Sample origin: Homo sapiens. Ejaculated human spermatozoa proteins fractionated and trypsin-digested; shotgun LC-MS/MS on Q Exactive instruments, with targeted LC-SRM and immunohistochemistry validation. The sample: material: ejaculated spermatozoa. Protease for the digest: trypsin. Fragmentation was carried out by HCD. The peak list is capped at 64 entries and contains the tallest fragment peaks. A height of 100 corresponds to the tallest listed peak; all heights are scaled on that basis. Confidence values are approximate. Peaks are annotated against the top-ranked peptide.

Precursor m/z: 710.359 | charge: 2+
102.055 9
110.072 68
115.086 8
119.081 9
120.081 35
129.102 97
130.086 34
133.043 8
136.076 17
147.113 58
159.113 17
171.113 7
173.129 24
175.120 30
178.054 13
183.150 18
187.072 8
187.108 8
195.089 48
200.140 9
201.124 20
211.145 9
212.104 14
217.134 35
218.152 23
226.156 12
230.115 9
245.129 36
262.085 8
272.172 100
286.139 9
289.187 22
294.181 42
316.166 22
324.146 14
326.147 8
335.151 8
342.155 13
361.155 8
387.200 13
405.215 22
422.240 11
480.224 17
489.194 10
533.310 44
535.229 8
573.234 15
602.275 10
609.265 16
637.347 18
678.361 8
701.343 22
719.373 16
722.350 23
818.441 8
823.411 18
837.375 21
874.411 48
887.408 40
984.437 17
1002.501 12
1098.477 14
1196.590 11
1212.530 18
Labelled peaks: 147.113 y1 +K, 218.152 y2 +A, 289.187 y3 +A, 533.310 y5 +PF, 719.373 y7 +GE, 818.441 y8 +V, 195.089 b2 +HG, 342.155 b3 +F, 489.194 b4 +M(ox), 602.275 b5 +L, 701.343 b6 +V, 887.408 b8 +GE, 129.102 y1-H2O, 130.086 y1-NH3, 200.140 y2-H2O, 201.124 y2-NH3, 324.146 b3-H2O, 637.347 b6-CH4SO, 823.411 b8-CH4SO, 678.361 prec-CH4SO(2+), 286.139 VGE internal, 316.166 PFA internal, 387.200 PFAA internal, 102.055 Imm-E, 110.072 Imm-H, 120.081 Imm-F
Peptide call: HGFM(ox)LVGEPFAAK
Confidence: near certain, 99%
Other contenders: none found
PTMs: oxidation on M4
Elemental formula: C66H98N16O17S
Theoretical neutral mass: 1418.7017 Da
Matched intensity: 49%
Bond coverage: 9 of 12
Taxon: Homo sapiens